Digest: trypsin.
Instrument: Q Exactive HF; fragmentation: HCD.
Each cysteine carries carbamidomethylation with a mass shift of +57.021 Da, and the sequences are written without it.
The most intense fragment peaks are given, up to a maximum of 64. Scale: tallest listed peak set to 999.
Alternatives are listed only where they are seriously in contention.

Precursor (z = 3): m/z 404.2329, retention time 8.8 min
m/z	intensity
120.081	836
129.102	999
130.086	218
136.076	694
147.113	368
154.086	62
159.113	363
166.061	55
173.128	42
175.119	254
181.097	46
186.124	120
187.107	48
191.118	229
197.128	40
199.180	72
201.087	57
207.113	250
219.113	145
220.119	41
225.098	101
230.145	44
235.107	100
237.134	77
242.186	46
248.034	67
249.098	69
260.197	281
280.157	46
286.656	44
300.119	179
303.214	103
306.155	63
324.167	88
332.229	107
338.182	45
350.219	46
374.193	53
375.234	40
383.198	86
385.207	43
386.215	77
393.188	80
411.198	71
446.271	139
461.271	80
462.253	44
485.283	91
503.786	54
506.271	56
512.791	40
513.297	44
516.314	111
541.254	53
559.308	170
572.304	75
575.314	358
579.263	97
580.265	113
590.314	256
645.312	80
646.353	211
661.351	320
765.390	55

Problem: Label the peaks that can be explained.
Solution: 129.102 (y1-H2O), 130.086 (y1-NH3), 147.113 (y1), 159.113 (a2), 187.107 (b2), 242.186 (y2-H2O), 260.197 (y2), 280.157 (y5++), 300.119 (internal PSD), 306.155 (b3-H2O), 324.167 (b3), 338.182 (internal HSL), 393.188 (b4-H2O), 411.198 (b4), 462.253 (y4), 503.786 (y9-H2O++), 506.271 (b5-H2O), 512.791 (y9++), 513.297 (y9++ M+1), 559.308 (y5)

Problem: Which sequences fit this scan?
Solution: SVHSLKPSDIK
Match probability: 99%

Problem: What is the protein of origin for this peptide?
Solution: Phospholipase B1, membrane-associated (PLB1, Q6P1J6), residues 61 to 71.

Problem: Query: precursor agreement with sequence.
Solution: By calculation the m/z is 404.2312, which means an error of +4.2 ppm.